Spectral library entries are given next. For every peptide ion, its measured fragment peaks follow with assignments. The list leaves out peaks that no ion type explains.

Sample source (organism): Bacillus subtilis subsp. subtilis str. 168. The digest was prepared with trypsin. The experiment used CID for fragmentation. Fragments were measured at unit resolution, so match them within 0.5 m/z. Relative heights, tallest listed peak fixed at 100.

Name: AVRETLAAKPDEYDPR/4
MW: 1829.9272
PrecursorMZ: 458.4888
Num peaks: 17
272.2 74 y2
335.8 18 b6^2
387.2 5 y3
388.0 16 y10^3
428.0 9 b12^3
520.8 61 b14^3
546.0 15 y9^2
550.4 5 y4
554.5 14 y14^3
557.3 12 b5
581.4 100 y10^2
587.3 9 y15^3
641.6 45 b12^2
670.4 16 b6
671.5 3 b6 13C
723.2 9 b13^2 or b7-H2O
812.5 6 b8
Reliability: near certain

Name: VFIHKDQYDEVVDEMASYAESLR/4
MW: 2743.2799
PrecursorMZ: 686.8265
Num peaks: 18
504.3 46 y4
505.4 15 y4 13C
575.4 78 y5
576.3 19 y5 13C
640.9 42 b16^3
718.3 59 b18-H2O^3
737.7 15 b12^2
738.4 32 y6
739.5 6 y6 13C
794.9 11 b13^2
825.4 35 y7
826.5 10 y7 13C
859.7 100 b14^2
925.2 65 b15^2
960.7 41 b16^2
995.2 85 b17-H2O^2
1003.9 19 b17^2
1085.7 15 b18^2
Reliability: near certain

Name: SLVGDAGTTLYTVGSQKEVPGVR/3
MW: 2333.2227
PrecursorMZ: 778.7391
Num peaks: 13
454.3 3 b5-H2O
525.3 2 b6-H2O
706.4 15 y21-H2O^3 or y21-NH3^3
710.5 8 y13^2
767.2 11 y14^2 or b16-H2O^2
817.7 12 y15^2
868.3 13 y16^2
896.8 45 y17^2
932.3 21 y18^2
989.8 20 y19^2
1009.4 10 y20-H2O^2 or y20-NH3^2
1018.4 100 y20^2
1067.9 43 y21^2
Reliability: near certain

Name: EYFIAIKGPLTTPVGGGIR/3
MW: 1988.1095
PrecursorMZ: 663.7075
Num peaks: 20
265.2 6 a2
328.4 32 y7^2 or y3-NH3
379.0 11 y8^2
422.3 9 b3-H2O
459.3 23 y5
535.4 12 b4-H2O
558.4 13 y6
563.0 23 y12^2
606.4 19 b5-H2O
624.4 8 b5
627.1 46 y13^2
637.4 16 y7-H2O
655.4 100 y7
656.5 30 y7 13C
683.7 32 y14^2
719.2 84 y15^2
737.5 14 b6
756.4 13 y8
775.7 31 y16^2
849.4 59 y17^2
Reliability: near certain

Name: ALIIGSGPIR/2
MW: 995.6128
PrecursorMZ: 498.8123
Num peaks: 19
185.1 10 b2
298.2 34 b3
367.2 23 y3-H2O
383.3 55 a4
385.3 16 y3
406.8 31 y8^2
411.3 35 b4
442.3 18 y4
468.3 17 b5
489.8 26 precursor-H2O^2
529.3 25 y5
555.3 13 b6
586.4 100 y6
587.4 3 y6 13C
612.4 5 b7
699.5 69 y7
700.6 4 y7 13C
812.6 22 y8
822.6 4 b9
Reliability: near certain